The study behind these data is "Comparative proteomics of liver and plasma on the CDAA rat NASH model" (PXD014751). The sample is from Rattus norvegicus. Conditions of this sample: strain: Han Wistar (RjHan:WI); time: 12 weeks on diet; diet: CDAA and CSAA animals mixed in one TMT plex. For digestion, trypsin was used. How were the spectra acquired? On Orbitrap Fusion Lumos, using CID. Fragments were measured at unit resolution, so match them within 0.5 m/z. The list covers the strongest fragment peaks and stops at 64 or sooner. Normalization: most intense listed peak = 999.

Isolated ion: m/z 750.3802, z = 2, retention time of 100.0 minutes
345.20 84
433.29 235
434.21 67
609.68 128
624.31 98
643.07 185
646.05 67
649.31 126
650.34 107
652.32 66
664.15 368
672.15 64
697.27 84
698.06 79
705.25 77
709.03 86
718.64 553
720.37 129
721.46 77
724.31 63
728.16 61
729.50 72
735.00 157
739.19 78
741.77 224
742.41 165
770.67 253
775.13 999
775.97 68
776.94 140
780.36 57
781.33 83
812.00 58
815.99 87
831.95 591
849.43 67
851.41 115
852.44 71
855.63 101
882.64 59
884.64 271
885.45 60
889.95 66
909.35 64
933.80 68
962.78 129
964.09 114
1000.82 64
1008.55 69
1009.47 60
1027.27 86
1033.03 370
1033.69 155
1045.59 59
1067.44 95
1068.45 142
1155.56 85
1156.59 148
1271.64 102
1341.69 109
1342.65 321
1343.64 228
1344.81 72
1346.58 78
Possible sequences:
1. [TMT6plex]-DFC[Carbamidomethyl]QASEGK[TMT6plex]: 75%
Precursor neutral mass: 1498.746 Da
Peak assignments: 345.20: b1, 433.29: y2, 434.21: y2+i, 624.31: a3, 649.31: y4, 652.32: b3, 720.37: y5, 721.46: y5+i, 780.36: b4, 851.41: b5, 852.44: b5+i, 1008.55: y7, 1067.44: b7, 1155.56: y8